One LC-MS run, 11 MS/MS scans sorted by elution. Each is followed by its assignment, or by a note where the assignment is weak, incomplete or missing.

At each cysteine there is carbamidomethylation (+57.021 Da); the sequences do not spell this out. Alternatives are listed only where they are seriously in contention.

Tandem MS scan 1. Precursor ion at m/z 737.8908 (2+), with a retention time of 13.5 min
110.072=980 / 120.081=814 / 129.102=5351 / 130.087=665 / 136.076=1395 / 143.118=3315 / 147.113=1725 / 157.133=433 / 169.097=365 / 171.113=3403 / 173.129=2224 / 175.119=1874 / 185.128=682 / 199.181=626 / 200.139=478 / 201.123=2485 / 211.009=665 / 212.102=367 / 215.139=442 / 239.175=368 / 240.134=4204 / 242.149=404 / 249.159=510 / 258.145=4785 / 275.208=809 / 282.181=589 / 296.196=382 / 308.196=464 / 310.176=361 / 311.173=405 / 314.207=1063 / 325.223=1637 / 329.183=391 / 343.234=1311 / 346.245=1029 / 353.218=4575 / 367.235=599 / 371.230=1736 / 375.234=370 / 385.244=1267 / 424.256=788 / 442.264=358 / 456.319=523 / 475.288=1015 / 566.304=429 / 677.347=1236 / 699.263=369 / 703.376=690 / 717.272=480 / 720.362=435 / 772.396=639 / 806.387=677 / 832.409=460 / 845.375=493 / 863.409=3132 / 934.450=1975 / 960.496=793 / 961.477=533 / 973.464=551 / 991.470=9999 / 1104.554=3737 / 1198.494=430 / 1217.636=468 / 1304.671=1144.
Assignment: AVSLLGAGESDEAKK
How sure: 99%
Precursor error: -0.3 ppm | Order not shown by the fragments: A1-V2, S10-D11
Peak annotations:
mz,ion
129.102,y1-H2O
130.087,y1-NH3
143.118,a2
147.113,y1
171.113,b2
173.129,int. SL-CO
200.139,int. AK
201.123,int. SL
240.134,b3-H2O
242.149,int. LGA
258.145,b3
275.208,y2
296.196,int. SLL-H2O
311.173,int. EAK-H2O
314.207,int. SLL
329.183,int. EAK
343.234,a4
346.245,y3
353.218,b4-H2O
371.230,b4
475.288,y4
677.347,y6
806.387,y7
863.409,y8
934.450,y9
973.464,y10-H2O
991.470,y10
1104.554,y11
1217.636,y12
1304.671,y13

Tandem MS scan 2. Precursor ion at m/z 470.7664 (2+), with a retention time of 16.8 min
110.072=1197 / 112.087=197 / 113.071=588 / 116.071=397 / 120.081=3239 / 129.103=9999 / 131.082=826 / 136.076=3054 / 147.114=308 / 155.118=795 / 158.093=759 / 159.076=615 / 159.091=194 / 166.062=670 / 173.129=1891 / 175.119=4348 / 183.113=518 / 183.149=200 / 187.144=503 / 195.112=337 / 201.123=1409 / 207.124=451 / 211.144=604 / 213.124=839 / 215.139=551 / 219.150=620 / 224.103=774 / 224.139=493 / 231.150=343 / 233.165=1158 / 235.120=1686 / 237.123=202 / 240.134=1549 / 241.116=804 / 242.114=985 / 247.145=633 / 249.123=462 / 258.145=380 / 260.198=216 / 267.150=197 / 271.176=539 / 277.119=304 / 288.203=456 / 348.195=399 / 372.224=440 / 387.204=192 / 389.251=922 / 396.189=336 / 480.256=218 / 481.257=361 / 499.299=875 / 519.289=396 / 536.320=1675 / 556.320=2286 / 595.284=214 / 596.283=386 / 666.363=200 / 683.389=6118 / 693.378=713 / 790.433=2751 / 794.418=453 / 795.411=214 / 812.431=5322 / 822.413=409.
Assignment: KEFFTLR
How sure: 99%
Precursor error: +0.5 ppm | Order not shown by the fragments: none
Peak annotations:
mz,ion
112.087,imm. R-NH3
120.081,imm. F
158.093,y1-NH3
175.119,y1
240.134,b2-H2O
241.116,b2-NH3
258.145,b2
271.176,y2-NH3
288.203,y2
372.224,y3-NH3
387.204,b3-H2O
389.251,y3
396.189,int. FFT
519.289,y4-NH3
536.320,y4
666.363,y5-NH3
683.389,y5
794.418,y6-H2O
795.411,y6-NH3
812.431,y6

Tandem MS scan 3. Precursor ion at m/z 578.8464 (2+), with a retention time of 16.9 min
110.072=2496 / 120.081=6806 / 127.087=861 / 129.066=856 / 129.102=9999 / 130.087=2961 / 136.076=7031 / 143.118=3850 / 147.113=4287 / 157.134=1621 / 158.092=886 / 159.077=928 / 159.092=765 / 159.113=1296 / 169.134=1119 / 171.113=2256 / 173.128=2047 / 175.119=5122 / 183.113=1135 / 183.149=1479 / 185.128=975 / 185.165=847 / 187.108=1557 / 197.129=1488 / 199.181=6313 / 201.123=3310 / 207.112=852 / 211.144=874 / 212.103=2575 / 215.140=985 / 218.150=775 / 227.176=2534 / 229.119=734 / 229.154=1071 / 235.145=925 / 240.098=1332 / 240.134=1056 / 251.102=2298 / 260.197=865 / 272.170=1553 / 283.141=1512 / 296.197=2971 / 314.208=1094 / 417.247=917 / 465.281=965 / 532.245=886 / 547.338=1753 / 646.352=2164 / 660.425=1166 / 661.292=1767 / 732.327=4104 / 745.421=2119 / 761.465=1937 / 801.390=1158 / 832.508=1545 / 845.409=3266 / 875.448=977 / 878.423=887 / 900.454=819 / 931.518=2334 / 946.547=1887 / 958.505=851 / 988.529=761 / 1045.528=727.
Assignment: LPNATIFKPR
How sure: 99%
Precursor error: +1.6 ppm | Order not shown by the fragments: L1-P2, F7-K8
Peak annotations:
mz,ion
120.081,imm. F
158.092,y1-NH3
175.119,y1
183.149,a2
211.144,b2
272.170,y2
547.338,y4
660.425,y5
761.465,y6
832.508,y7
946.547,y8

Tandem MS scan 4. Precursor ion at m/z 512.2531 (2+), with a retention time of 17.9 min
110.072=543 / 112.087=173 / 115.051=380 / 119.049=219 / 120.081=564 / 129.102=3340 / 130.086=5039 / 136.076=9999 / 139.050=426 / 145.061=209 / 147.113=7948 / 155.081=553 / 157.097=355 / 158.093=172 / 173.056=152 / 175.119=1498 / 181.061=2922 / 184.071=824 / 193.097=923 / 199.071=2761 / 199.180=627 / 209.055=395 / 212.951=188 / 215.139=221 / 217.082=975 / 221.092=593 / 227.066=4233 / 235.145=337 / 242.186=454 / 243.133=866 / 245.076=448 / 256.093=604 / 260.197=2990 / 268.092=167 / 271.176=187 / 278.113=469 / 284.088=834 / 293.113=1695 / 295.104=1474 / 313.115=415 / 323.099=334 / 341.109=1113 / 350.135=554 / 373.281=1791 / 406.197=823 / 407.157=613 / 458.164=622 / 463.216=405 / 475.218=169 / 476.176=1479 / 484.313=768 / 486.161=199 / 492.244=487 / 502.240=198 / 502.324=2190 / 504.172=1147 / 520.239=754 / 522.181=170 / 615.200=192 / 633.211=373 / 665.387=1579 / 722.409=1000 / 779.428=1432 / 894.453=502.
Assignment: EDGGYEIIK
How sure: 99%
Precursor error: -0.4 ppm | Order not shown by the fragments: none
Peak annotations:
mz,ion
115.051,int. GG
129.102,y1-H2O
130.086,y1-NH3
136.076,imm. Y
145.061,int. DG-CO
147.113,y1
173.056,int. DG
193.097,int. GY-CO
215.139,int. EI-CO
217.082,a2
221.092,int. GY
227.066,b2-H2O
242.186,y2-H2O
243.133,int. EI
245.076,b2
260.197,y2
278.113,int. GGY
284.088,b3-H2O
293.113,int. YE
341.109,b4-H2O
350.135,int. GYE
373.281,y3
406.197,int. YEI
407.157,int. GGYE
463.216,int. GYEI
484.313,y4-H2O
502.324,y4
504.172,b5-H2O
522.181,b5
633.211,b6-H2O
665.387,y5
722.409,y6
779.428,y7
894.453,y8

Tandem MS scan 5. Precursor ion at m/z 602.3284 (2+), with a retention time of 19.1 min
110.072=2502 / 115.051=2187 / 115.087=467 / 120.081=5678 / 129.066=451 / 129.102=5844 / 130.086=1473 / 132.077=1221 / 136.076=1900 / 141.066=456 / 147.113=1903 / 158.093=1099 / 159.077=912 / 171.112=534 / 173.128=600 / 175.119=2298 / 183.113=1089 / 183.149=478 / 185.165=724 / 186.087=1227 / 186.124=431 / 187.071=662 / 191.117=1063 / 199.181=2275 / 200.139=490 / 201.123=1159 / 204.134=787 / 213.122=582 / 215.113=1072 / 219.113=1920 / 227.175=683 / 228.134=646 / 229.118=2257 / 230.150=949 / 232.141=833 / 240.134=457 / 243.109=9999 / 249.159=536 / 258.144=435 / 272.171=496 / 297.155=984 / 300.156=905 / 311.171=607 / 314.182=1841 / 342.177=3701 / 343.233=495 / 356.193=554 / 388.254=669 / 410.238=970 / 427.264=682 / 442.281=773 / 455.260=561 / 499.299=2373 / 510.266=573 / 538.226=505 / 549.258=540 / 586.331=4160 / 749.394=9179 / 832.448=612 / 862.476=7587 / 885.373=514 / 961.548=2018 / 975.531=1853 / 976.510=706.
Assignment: GGQVIYSGPLGR
How sure: 99%
Precursor error: +1.2 ppm | Order not shown by the fragments: P9-L10
Peak annotations:
mz,ion
115.051,b2
136.076,imm. Y
158.093,y1-NH3
171.112,int. LG
175.119,y1
186.087,int. GQ
200.139,int. QV-CO
215.113,a3
228.134,int. QV
232.141,y2
243.109,b3
314.182,a4
342.177,b4
427.264,a5
442.281,y4
455.260,b5
499.299,y5
586.331,y6
749.394,y7
862.476,y8
961.548,y9

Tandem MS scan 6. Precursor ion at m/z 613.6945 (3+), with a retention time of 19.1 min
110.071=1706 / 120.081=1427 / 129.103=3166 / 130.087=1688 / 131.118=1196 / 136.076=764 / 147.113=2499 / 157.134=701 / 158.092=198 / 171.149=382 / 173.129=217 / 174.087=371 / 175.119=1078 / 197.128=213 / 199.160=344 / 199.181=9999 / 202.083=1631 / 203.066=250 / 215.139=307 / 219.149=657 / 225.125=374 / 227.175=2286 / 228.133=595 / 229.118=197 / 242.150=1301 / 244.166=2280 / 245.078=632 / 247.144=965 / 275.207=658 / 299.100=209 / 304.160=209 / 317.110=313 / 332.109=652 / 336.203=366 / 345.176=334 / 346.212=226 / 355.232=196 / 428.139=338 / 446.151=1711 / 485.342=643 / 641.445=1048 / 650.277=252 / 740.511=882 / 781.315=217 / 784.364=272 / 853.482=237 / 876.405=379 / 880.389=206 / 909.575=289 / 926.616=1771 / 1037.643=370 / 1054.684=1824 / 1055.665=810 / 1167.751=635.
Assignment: IINSDEIQSVVRPIKK
How sure: 99%
Precursor error: -0.5 ppm | Order not shown by the fragments: N3-E6, S9-V10, P13-I14
Peak annotations:
mz,ion
129.103,y1-H2O
130.087,y1-NH3
147.113,y1
174.087,int. NS-CO
199.181,a2
202.083,int. NS
203.066,int. SD
227.175,b2
228.133,int. IN
242.150,int. IQ
245.078,int. DE
275.207,y2
299.100,int. NSD-H2O
317.110,int. NSD
332.109,int. SDE
446.151,int. NSDE
485.342,y4
641.445,y5
740.511,y6
909.575,y8-NH3
926.616,y8
1037.643,y9-NH3
1054.684,y9
1167.751,y10

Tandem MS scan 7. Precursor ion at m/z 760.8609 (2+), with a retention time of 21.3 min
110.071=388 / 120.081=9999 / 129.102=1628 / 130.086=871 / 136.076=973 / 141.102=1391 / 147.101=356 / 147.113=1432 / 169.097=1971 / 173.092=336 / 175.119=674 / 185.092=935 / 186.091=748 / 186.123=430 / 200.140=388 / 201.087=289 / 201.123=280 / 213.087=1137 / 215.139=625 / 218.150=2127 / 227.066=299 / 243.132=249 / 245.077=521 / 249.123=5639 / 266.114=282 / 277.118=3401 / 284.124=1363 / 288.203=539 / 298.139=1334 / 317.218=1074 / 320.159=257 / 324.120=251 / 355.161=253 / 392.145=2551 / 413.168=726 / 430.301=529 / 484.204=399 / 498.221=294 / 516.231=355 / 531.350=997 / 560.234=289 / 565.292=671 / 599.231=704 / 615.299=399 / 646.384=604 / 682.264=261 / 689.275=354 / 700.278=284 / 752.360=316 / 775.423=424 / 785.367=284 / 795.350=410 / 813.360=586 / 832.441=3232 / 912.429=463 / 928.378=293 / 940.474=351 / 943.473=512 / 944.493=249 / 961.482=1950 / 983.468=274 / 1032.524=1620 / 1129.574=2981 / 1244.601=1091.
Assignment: FEDPAEGEDTLVAK
How sure: 99%
Precursor error: +2.0 ppm | Order not shown by the fragments: F1-E2
Peak annotations:
mz,ion
120.081,imm. F
129.102,y1-H2O
130.086,y1-NH3
141.102,int. PA-CO
147.113,y1
169.097,int. PA
173.092,int. AE-CO
185.092,int. DP-CO
200.140,y2-H2O
201.087,int. AE
201.123,y2-NH3
213.087,int. DP
215.139,int. TL
218.150,y2
227.066,int. ED-H2O
245.077,int. ED
249.123,a2
277.118,b2
284.124,int. DPA
298.139,int. PAE
317.218,y3
355.161,int. PAEG
392.145,b3
413.168,int. EDPA
430.301,y4
484.204,int. PAEGE
531.350,y5
560.234,b5
565.292,y11 2+
599.231,int. PAEGED
646.384,y6
689.275,b6
775.423,y7
832.441,y8
943.473,y9-H2O
961.482,y9
1032.524,y10
1129.574,y11
1244.601,y12

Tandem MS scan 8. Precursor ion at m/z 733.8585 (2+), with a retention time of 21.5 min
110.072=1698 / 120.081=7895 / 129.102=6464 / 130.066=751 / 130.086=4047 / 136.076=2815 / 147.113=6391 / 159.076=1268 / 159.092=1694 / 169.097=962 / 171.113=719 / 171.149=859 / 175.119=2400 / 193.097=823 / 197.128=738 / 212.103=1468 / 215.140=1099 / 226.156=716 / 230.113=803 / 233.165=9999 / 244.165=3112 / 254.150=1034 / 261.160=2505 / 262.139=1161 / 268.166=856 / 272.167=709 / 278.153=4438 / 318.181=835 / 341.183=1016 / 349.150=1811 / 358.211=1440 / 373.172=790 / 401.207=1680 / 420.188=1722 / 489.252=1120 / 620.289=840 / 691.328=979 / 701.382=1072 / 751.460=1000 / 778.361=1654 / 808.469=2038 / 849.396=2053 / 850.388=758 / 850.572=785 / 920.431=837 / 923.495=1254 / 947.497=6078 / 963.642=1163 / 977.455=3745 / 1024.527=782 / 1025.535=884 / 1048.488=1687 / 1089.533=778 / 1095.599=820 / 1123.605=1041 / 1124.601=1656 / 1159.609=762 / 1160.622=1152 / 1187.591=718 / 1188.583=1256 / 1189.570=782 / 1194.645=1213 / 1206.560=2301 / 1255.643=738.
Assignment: FIGTAGAASAMMNPK
How sure: 99%
Precursor error: -2.3 ppm | Order not shown by the fragments: F1-I2
Peak annotations:
mz,ion
120.081,imm. F
129.102,y1-H2O
130.086,y1-NH3
147.113,y1
159.076,int. GT
171.113,int. IG
212.103,int. NP
226.156,y2-H2O
230.113,int. GTA
233.165,a2
244.165,y2
261.160,b2
318.181,b3
341.183,y3-NH3
358.211,y3
489.252,y4
620.289,y5
691.328,y6
778.361,y7
849.396,y8
920.431,y9
977.455,y10
1048.488,y11
1206.560,y13

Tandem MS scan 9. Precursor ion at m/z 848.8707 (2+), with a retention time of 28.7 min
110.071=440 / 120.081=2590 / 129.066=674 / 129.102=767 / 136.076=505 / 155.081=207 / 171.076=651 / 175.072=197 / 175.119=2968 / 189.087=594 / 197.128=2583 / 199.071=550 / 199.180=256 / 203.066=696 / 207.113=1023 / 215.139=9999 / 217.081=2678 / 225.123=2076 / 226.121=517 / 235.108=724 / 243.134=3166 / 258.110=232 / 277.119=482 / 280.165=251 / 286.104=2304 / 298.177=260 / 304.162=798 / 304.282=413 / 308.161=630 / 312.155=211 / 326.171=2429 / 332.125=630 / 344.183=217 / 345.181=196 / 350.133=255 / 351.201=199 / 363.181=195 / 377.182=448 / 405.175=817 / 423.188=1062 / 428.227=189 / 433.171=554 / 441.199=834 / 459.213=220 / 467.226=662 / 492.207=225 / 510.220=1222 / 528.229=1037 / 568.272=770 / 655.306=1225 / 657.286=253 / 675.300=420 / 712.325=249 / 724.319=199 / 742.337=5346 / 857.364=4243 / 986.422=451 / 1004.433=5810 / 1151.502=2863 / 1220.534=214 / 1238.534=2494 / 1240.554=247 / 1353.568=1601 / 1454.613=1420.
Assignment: ELTDSFFDSSTYER
How sure: 99%
Precursor error: +0.3 ppm | Order not shown by the fragments: E1-L2
Peak annotations:
mz,ion
120.081,imm. F
136.076,imm. Y
171.076,int. ST-H2O
175.072,int. SS
175.119,y1
189.087,int. ST
199.071,int. TD-H2O
203.066,int. DS
207.113,int. SF-CO
215.139,a2
217.081,int. TD
225.123,b2-H2O
235.108,int. SF
243.134,b2
304.162,y2
326.171,b3-H2O
332.125,int. DSF-H2O
344.183,b3
350.133,int. DSF
441.199,b4-H2O
459.213,b4
467.226,y3
528.229,b5-H2O
568.272,y4
655.306,y5
675.300,b6-H2O
742.337,y6
857.364,y7
986.422,y8-H2O
1004.433,y8
1151.502,y9
1220.534,y10-H2O
1238.534,y10
1353.568,y11
1454.613,y12

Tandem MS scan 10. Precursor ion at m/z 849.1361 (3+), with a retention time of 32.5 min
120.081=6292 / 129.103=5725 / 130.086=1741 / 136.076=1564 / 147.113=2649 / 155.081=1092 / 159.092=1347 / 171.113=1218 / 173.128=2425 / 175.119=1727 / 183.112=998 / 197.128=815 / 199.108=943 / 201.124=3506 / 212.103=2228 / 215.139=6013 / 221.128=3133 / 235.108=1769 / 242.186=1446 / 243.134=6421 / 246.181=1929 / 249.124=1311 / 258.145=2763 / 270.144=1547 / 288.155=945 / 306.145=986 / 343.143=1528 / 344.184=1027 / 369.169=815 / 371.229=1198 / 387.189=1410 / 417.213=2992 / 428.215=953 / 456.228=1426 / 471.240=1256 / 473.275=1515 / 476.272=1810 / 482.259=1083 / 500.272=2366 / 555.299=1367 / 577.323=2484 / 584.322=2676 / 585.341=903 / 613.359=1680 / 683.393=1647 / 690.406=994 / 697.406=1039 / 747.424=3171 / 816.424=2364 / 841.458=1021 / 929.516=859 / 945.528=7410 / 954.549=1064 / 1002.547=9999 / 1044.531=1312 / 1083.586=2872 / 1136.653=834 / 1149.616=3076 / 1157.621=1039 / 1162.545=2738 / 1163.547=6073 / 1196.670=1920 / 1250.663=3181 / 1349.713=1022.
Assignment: IETGVLKPNMLVTFGPTGLTTEVK
How sure: 99%
Precursor error: -0.3 ppm | Order not shown by the fragments: I1-E2, G4-V5, P8-M10, P16-T17, T21-E22
Peak annotations:
mz,ion
120.081,imm. F
129.103,y1-H2O
130.086,y1-NH3
147.113,y1
155.081,int. GP
171.113,int. GL
173.128,int. VT-CO
183.112,int. VT-H2O
199.108,int. PT
201.124,int. VT
212.103,int. PN
215.139,a2
221.128,int. TF-CO
242.186,int. LK
243.134,b2
246.181,y2
249.124,int. TF
258.145,int. TGV
306.145,int. TFG
343.143,int. PNM
344.184,b3
371.229,b7 2+
387.189,int. ETGV
456.228,int. PNML
471.240,int. KPNM
476.272,y4
482.259,b5-H2O
500.272,b5
555.299,int. PNMLV
577.323,y5
613.359,b6
690.406,y6
747.424,y7
945.528,y9
1002.547,y10
1083.586,b10
1149.616,y11
1196.670,b11
1250.663,y12

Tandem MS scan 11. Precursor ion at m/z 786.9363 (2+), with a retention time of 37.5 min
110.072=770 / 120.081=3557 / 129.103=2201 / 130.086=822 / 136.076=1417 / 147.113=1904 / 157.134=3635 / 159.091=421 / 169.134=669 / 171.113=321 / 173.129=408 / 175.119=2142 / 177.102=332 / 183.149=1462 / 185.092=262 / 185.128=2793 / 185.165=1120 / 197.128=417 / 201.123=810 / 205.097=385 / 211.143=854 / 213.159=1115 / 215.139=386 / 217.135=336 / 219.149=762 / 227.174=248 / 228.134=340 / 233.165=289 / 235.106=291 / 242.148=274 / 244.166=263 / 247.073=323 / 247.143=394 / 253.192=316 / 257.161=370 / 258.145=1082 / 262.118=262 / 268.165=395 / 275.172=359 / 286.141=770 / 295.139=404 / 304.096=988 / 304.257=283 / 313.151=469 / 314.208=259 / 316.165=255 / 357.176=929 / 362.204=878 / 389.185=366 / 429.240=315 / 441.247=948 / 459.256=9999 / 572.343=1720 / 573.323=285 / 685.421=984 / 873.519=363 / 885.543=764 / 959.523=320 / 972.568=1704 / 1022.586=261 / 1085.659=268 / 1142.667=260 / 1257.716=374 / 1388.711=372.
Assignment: AIMDGLSSLLLPSQK
How sure: 50%
Other candidates: ALMDGLSSLLLPSQK (50%)
The I/L forms fit the peaks equally well.
Peak annotations (best match):
mz,ion
129.103,y1-H2O
130.086,y1-NH3
147.113,y1
157.134,a2
171.113,int. GL
173.129,int. LS-CO
183.149,int. LP-CO
185.092,int. PS
185.128,b2
201.123,int. LS
211.143,int. LP
227.174,int. LL
247.073,int. MD
257.161,y2-H2O
258.145,y2-NH3
275.172,y2
286.141,int. DGL
295.139,int. PSQ-H2O
304.096,int. MDG
313.151,int. PSQ
314.208,int. SLL
316.165,b3
362.204,y3
441.247,y4-H2O
459.256,y4
572.343,y5
685.421,y6
885.543,y8
972.568,y9
1085.659,y10
1142.667,y11
1257.716,y12

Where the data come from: The protease used was trypsin. Spectrometer: Q Exactive.